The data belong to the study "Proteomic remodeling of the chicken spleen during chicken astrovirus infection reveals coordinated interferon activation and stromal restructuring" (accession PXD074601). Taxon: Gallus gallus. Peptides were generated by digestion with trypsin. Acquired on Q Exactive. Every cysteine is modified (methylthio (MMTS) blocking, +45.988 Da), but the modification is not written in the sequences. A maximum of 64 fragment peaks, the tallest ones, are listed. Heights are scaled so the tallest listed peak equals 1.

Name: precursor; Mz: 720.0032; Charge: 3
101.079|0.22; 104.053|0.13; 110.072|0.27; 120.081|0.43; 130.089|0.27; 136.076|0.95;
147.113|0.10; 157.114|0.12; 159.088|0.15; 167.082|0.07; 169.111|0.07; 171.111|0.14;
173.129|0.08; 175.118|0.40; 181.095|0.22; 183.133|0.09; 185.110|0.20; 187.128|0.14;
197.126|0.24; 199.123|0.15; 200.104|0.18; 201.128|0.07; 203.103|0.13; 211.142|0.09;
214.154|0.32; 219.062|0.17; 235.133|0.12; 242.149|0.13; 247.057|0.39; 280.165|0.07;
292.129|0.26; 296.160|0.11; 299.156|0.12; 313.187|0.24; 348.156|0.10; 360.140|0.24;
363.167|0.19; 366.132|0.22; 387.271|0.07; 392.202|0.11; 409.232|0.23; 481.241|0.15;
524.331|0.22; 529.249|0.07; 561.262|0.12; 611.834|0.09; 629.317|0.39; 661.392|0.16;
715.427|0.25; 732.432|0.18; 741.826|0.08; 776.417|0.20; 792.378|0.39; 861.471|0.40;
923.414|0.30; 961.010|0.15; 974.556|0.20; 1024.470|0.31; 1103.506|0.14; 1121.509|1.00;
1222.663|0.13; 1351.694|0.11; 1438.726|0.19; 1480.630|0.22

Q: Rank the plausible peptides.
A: {"TTYQALPCLPTMYGYPHR": "confident, 99%"}

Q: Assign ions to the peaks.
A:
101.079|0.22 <n/a>; 104.053|0.13 <imm(M)>; 110.072|0.27 <imm(H)>; 120.081|0.43 <n/a>; 130.089|0.27 <n/a>; 136.076|0.95 <imm(Y)>;
147.113|0.10 <n/a>; 157.114|0.12 <n/a>; 159.088|0.15 <n/a>; 167.082|0.07 <n/a>; 169.111|0.07 <n/a>; 171.111|0.14 <n/a>;
173.129|0.08 <n/a>; 175.118|0.40 <y1>; 181.095|0.22 <n/a>; 183.133|0.09 <n/a>; 185.110|0.20 <n/a>; 187.128|0.14 <n/a>;
197.126|0.24 <n/a>; 199.123|0.15 <n/a>; 200.104|0.18 <n/a>; 201.128|0.07 <n/a>; 203.103|0.13 <b2>; 211.142|0.09 <n/a>;
214.154|0.32 <n/a>; 219.062|0.17 <n/a>; 235.133|0.12 <n/a>; 242.149|0.13 <n/a>; 247.057|0.39 <n/a>; 280.165|0.07 <n/a>;
292.129|0.26 <n/a>; 296.160|0.11 <n/a>; 299.156|0.12 <n/a>; 313.187|0.24 <int QAL>; 348.156|0.10 <b3-H2O>; 360.140|0.24 <int LPC>;
363.167|0.19 <int YQA>; 366.132|0.22 <n/a>; 387.271|0.07 <n/a>; 392.202|0.11 <y3-NH3>; 409.232|0.23 <y3>; 481.241|0.15 <n/a>;
524.331|0.22 <n/a>; 529.249|0.07 <n/a>; 561.262|0.12 <y9++>; 611.834|0.09 <n/a>; 629.317|0.39 <y5>; 661.392|0.16 <n/a>;
715.427|0.25 <n/a>; 732.432|0.18 <n/a>; 741.826|0.08 <n/a>; 776.417|0.20 <n/a>; 792.378|0.39 <y6>; 861.471|0.40 <n/a>;
923.414|0.30 <y7>; 961.010|0.15 <n/a>; 974.556|0.20 <n/a>; 1024.470|0.31 <y8>; 1103.506|0.14 <y9-H2O>; 1121.509|1.00 <y9>;
1222.663|0.13 <n/a>; 1351.694|0.11 <n/a>; 1438.726|0.19 <n/a>; 1480.630|0.22 <y12>

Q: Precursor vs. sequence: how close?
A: Error +1.5 ppm vs. calculated m/z 720.0021.

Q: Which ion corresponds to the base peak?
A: Peak at m/z 1121.509, assigned y9: the last 9 residues (PTMYGYPHR), charge 1+.

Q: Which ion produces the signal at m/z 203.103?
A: Identity of m/z 203.103: b2 - the first 2 residues (TT), charge 1+.

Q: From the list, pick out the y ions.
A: y1, y3, y5, y6, y7, y8, y9 and y12.